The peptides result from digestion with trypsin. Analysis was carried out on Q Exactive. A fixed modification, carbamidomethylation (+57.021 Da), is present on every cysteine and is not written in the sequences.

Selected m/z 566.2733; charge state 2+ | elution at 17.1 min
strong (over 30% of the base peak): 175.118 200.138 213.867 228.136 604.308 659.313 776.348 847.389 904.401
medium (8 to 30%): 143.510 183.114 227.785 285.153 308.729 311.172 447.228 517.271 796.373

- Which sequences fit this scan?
  AGVGAGDSGGVER, probability 0.99

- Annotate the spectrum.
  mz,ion
904.401,y10
776.348,y8
604.308,y6
175.118,y1
200.138,a3
847.389,y9
228.136,b3
285.153,b4
517.271,y5

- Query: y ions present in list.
  y1, y5, y6, y8, y9 and y10.